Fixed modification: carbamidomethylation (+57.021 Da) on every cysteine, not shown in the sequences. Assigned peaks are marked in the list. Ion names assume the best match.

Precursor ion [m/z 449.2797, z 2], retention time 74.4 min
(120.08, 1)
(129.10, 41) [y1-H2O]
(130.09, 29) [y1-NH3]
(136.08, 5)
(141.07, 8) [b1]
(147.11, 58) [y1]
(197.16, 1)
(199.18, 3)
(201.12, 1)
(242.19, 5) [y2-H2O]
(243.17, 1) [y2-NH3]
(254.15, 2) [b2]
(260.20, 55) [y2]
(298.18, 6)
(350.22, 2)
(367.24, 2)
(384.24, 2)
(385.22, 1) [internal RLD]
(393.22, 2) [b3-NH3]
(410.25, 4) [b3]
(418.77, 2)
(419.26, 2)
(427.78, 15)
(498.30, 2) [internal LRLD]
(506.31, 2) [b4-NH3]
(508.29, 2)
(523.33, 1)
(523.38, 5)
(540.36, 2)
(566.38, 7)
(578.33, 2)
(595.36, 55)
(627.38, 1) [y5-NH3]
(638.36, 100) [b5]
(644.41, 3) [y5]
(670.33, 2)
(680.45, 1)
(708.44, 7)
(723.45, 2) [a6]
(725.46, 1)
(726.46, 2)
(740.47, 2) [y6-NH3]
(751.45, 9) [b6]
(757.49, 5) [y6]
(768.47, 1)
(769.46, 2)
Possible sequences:
1. [Carbamyl]-PLRLDIK (0.85)
2. another sequence or form (0.15)
Modified residues: carbamylation on the N-terminus | Molecular formula: C40H72N12O11 | Error: +0.6 ppm | Share of listed intensity explained: 71% | Cleavages seen: 5 of 6 | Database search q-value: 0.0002 | Protein: Coatomer subunit beta' (LOC113504086, A0A7E5WNS7) | Protein's organism: Trichoplusia ni

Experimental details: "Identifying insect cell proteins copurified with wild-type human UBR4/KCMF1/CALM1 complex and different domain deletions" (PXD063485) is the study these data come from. The sample was prepared from Trichoplusia ni. Sample details: strain: High Five cells; material: purified recombinant human UBR4/KCMF1/CALM1 complex with copurified insect proteins; extract: HisTrap affinity and size-exclusion purification. enzyme=trypsin. The instrument was Orbitrap Exploris 480, and the fragmentation method was HCD.